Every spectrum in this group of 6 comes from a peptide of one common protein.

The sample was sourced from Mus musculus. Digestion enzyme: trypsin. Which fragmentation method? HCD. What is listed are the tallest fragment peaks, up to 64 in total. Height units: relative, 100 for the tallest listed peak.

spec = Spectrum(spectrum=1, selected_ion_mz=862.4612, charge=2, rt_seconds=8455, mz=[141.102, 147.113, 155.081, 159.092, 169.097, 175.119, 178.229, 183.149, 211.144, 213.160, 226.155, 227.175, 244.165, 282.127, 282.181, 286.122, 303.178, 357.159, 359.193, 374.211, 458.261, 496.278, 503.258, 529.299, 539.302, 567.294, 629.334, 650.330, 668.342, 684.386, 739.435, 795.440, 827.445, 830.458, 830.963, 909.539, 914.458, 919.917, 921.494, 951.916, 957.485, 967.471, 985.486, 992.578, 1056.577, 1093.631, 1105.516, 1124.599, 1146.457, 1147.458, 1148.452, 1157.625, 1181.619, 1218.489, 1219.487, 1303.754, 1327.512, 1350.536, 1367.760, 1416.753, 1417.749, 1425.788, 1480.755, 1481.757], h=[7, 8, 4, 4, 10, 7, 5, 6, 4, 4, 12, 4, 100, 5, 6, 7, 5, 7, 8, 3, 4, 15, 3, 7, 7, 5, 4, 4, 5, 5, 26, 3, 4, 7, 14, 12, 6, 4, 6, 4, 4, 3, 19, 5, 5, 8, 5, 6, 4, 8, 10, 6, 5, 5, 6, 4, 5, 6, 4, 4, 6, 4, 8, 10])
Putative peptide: APMGPLTM[Oxidation]GLPLAVDPK
Probability correct: 0.99
Not ruled out: n/a
Peak annotations: y2 (244.17), y7 (739.44), b10 (985.49), internal PLAVD (496.28), precursor-CH4SO^2 13C (830.96), y9 (909.54), y2-H2O (226.16), b2 (169.10), b15 13C (1481.76), y1 (147.11), b15 (1480.76), y11-CH4SO (1093.63), y3 (359.19), internal PMG (286.12), b4 (357.16), precursor-CH4SO^2 (830.46), a2 (141.10), a6 (539.30), y5 (529.30), b15-CH4SO 13C (1417.75), y11 (1157.63), internal PLA (282.18), internal PL-CO (183.15), y10-CH4SO (992.58), b7 (668.34), y13^2 (684.39), b6 (567.29), y10 (1056.58), b3-H2O (282.13), internal PL (211.14), b15-CH4SO (1416.75), y4 (458.26), y13-CH4SO (1303.75), b7-H2O (650.33), y13 (1367.76), internal GP (155.08), internal PLTM[Oxidation]GL (629.33), a10 (957.49), b10-H2O (967.47)

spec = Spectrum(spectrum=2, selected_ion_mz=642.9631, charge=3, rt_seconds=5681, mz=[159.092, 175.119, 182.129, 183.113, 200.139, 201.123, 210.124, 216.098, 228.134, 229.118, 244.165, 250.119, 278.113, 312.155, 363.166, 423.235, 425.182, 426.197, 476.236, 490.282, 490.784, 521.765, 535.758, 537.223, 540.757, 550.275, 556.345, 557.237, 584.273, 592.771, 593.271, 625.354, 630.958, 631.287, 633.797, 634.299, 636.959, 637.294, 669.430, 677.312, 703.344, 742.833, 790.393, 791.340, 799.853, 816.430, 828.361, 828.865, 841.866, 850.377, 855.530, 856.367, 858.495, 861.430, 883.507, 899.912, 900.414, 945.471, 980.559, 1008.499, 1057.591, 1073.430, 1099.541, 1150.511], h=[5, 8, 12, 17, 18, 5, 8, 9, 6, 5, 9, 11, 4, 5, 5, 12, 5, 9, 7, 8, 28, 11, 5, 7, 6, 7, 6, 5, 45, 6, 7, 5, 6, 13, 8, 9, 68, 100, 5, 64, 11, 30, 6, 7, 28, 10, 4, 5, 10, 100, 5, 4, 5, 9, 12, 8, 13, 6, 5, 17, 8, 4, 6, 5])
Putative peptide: QVTNMWSEQERDTFR
Probability correct: 0.99
Not ruled out: n/a
Peak annotations: precursor-NH3^3 (637.29), y13^2 (850.38), precursor-H2O^3 (636.96), y10^2 (677.31), y9^2 (584.27), y11^2 (742.83), y12^2 (799.85), a2 (200.14), internal VT-H2O (183.11), y14^2 13C (900.41), y3 (423.24), y13-NH3^2 (841.87), internal TN (216.10), b4-NH3 (426.20), y1 (175.12), b2-H2O (210.12), y14^2 (899.91), y7^2 (476.24), y12-NH3^2 (791.34), y8^2 (540.76), b2 (228.13), b3-NH3 (312.16), y9-NH3 (1150.51), b5-NH3 (557.24), internal VT (201.12), imm(W) (159.09)

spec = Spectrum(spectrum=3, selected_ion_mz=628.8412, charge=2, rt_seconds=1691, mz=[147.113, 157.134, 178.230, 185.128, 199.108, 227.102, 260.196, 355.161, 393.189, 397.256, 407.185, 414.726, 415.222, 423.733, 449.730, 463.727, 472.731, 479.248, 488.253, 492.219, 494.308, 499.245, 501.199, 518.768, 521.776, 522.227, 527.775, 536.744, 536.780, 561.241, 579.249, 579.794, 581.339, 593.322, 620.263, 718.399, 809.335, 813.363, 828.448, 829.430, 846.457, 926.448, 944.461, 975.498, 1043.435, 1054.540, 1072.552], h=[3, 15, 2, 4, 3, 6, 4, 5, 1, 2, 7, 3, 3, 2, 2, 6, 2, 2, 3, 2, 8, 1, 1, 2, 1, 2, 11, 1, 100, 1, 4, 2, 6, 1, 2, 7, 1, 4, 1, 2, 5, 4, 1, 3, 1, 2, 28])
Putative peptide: AIPEQHSPHLK
Probability correct: 0.99
Not ruled out: n/a
Peak annotations: y9^2 (536.78), y9 (1072.55), a2 (157.13), y9-H2O^2 (527.78), y4 (494.31), y6 (718.40), internal PE (227.10), y5 (581.34), y7 (846.46), internal PEQ (355.16), y2 (260.20), b2 (185.13), internal PEQHS (579.25), y8 (975.50), y8^2 (488.25), y1 (147.11), internal PE-CO (199.11), y7-H2O^2 (414.73), y7-NH3^2 (415.22), internal PEQH (492.22), y7-NH3 (829.43), y7^2 (423.73), y3 (397.26), y8-H2O^2 (479.25), y9-H2O (1054.54), y10^2 (593.32), y7-H2O (828.45), b9^2 (499.25)

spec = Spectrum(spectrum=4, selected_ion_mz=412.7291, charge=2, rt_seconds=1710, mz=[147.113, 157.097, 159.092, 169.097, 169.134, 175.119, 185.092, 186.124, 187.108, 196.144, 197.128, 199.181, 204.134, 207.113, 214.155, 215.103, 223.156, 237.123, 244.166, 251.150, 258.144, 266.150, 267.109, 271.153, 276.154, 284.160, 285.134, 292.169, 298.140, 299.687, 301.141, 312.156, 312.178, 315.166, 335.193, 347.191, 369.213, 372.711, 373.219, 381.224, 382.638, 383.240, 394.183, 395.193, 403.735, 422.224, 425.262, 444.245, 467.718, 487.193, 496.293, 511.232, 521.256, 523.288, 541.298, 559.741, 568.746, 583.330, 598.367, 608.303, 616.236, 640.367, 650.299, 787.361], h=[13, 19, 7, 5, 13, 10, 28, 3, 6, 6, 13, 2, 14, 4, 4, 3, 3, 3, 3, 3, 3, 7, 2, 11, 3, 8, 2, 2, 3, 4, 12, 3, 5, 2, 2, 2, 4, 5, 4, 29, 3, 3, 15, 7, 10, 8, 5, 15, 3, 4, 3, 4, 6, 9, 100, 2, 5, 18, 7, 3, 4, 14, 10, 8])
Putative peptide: SPVPPAEK
Probability correct: 0.99
Not ruled out: n/a
Peak annotations: y5 (541.30), b2 (185.09), a2 (157.10), y4 (444.25), y6 (640.37), internal PV-CO (169.13), internal PV (197.13), y1 (147.11), y5^2 (271.15), y5-H2O (523.29), b3 (284.16), b3-H2O (266.15), internal PPAE (395.19), internal PA (169.10), y7^2 (369.21), y2 (276.15), internal PAE (298.14), y2-H2O (258.14), y3 (347.19)

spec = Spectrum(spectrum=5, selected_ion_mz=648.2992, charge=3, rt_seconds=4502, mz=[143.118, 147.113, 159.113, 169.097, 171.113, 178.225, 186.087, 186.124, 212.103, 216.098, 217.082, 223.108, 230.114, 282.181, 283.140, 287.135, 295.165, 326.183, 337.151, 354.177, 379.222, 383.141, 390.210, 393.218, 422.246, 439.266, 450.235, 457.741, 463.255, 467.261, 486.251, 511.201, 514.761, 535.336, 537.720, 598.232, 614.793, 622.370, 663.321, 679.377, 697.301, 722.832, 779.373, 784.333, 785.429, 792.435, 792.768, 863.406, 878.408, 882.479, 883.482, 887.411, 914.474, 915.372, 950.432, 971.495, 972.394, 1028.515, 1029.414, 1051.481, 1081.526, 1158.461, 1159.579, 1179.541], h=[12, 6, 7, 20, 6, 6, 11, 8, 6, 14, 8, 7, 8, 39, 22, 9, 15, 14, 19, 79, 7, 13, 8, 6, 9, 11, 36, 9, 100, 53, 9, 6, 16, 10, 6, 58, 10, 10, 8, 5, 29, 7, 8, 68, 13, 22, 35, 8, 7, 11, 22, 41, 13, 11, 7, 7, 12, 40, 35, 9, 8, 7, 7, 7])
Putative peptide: KGHVLSYEGGMSVSQC[Methylthio]SK
Probability correct: 0.99
Not ruled out: n/a
Peak annotations: internal VLSY (463.26), y7 (784.33), y5 (598.23), b10 (1028.52), y10 (1029.41), y6 (697.30), b2-NH3 (169.10), b10^2 (514.76), b7 (785.43), b8 (914.47), y3 (383.14), y9 (972.39), y8 (915.37), b12-H2O^2 (614.79), b5 (535.34), b6 (622.37), b9^2 (486.25), b8^2 (457.74), b4 (422.25), b2 (186.12), b9 (971.50), y11 (1158.46), y4 (511.20), b7^2 (393.22), y1 (147.11)

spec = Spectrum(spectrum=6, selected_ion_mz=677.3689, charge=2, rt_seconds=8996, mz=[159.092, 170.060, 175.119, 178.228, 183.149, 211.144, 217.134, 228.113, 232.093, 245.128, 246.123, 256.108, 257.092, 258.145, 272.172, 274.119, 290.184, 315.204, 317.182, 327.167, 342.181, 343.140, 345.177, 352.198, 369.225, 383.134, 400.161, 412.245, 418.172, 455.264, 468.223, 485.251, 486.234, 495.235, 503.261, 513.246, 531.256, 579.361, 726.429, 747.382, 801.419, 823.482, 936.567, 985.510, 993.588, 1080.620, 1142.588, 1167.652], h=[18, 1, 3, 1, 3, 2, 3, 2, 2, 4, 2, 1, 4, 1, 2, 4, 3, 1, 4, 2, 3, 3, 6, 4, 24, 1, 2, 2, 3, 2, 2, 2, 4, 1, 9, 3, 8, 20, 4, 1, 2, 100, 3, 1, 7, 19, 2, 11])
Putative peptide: WSSGLPFPIPPR
Probability correct: 0.99
Not ruled out: n/a
Peak annotations: y7 (823.48), y3 (369.23), y5 (579.36), y10 (1080.62), imm(W) (159.09), y11 (1167.65), a5 (503.26), b5 (531.26), y9 (993.59), internal SSGL (345.18), internal PF (245.13), b2 (274.12), y6 (726.43), y3-NH3 (352.20), internal PFP (342.18), internal PF-CO (217.13), b5-H2O (513.25), y1 (175.12), internal LP-CO (183.15), b4 (418.17), y8 (936.57), b3-H2O (343.14), y7^2 (412.25), internal LPFP (455.26), a2 (246.12), internal SSG (232.09), b4-H2O (400.16), internal LP (211.14), y2 (272.17), internal SGL (258.15), b2-H2O (256.11), b9 (985.51)

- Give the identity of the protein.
  Nuclear receptor corepressor 2 (Ncor2, Q9WU42).